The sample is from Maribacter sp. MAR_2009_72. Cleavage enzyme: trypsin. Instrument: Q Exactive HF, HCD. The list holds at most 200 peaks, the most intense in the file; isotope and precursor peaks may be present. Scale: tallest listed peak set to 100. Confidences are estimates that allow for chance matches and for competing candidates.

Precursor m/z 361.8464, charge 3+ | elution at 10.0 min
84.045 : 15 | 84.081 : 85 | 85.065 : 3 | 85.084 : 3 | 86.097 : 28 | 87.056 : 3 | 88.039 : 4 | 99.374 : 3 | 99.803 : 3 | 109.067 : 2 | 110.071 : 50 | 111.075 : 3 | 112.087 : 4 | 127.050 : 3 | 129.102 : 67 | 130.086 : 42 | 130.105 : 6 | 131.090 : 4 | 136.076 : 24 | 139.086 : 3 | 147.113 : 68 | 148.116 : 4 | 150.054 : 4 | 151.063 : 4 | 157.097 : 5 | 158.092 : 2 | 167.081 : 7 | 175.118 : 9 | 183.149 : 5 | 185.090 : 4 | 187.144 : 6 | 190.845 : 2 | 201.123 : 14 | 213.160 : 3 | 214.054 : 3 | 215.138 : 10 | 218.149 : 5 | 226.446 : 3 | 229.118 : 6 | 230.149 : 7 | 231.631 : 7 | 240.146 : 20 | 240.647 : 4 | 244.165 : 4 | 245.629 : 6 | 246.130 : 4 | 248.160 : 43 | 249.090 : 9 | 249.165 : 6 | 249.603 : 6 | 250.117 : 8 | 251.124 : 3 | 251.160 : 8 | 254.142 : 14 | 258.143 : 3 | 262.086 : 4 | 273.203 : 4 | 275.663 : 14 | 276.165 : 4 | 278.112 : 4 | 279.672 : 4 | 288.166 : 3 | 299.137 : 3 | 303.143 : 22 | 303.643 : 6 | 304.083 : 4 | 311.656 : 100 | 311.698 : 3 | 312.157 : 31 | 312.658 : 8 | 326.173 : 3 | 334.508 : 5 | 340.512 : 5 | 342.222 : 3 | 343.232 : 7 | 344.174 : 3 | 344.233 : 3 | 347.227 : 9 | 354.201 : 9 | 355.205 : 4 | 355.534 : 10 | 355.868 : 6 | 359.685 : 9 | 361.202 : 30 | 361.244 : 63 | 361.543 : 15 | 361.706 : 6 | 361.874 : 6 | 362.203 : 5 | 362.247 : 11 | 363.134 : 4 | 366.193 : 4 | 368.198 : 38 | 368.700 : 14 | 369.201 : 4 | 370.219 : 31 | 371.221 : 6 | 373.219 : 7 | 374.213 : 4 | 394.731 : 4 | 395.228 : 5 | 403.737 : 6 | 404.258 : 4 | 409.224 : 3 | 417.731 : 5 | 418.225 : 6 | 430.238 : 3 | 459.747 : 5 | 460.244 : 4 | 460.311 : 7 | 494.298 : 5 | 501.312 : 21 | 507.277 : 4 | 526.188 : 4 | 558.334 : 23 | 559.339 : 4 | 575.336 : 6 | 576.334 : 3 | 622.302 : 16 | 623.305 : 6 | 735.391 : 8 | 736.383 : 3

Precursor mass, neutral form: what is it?
1082.517 Da [(m/z − 1.00728) × 3].

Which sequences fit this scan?
TM[Oxidation]NYGPTRK 98%

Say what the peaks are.
K-NH3 immonium at 84.081 | K-NH3 immonium iso1 at 85.084 | N immonium at 87.056 | R-NH3 immonium at 112.087 | y1-H2O at 129.102 | y1-NH3 at 130.086 | y1-H2O iso1 at 130.105 | y1-NH3 iso1 at 131.090 | Y immonium at 136.076 | y1 at 147.113 | y1 iso1 at 148.116 | b2-CH4SO at 185.090 | b2 at 249.090 | y4 2+ at 251.160 | y5 2+ at 279.672 | precursor-CH4SO 3+ at 340.512 | y3 at 404.258 | y7-H2O 2+ at 409.224 | y7 2+ at 418.225 | y4 at 501.312 | y5 at 558.334 | y5 iso1 at 559.339
Probable second peptide in the scan: RVNHDLVTK/3 at m/z 361.21, with y2 at 248.160 | y3 at 347.227 | b3 at 370.219 | y4 at 460.311 | b4 at 507.277 | y5 at 575.336 | b5 at 622.302 | b6 at 735.391